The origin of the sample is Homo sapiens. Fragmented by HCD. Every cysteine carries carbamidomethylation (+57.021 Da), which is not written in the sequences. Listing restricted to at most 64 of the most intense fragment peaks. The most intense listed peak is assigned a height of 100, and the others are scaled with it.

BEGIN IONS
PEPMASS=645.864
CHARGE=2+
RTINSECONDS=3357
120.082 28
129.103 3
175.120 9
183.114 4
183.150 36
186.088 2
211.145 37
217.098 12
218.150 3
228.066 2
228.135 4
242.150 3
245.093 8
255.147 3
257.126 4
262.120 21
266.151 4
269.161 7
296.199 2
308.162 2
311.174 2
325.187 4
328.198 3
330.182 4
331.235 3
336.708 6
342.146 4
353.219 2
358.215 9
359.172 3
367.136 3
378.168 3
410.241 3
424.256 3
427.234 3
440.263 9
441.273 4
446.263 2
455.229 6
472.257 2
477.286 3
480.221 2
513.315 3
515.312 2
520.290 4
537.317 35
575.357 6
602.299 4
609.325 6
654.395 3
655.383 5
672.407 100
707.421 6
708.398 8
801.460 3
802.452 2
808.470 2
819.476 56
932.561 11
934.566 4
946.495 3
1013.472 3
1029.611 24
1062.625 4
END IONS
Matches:
- FNPLFPSVTLR, probability 99%
Mods: none; Theoretical neutral mass: 1289.7132 Da; Intensity explained: 68%; Cleavages seen: 6 of 10; Precursor neutral mass: 1289.713 Da; Residues the ladder does not order: F1-N2, S7-L10
Peak annotations:
| m/z | ion |
|---|---|
| 175.12 | y1+ |
| 575.36 | y5+ |
| 672.41 | y6+ |
| 336.71 | y6++ |
| 819.48 | y7+ |
| 410.24 | y7++ |
| 932.56 | y8+ |
| 1029.61 | y9+ |
| 515.31 | y9++ |
| 262.12 | b2+ |
| 359.17 | b3+ |
| 472.26 | b4+ |
| 654.40 | y6-H2O+ |
| 655.38 | y6-NH3+ |
| 801.46 | y7-H2O+ |
| 802.45 | y7-NH3+ |
| 245.09 | b2-NH3+ |
| 342.15 | b3-NH3+ |
| 455.23 | b4-NH3+ |
| 602.30 | b5-NH3+ |
| 183.15 | internal PL-CO |
| 211.15 | internal PL |
| 325.19 | internal NPL |
| 358.22 | internal PLF |
| 120.08 | imm. F |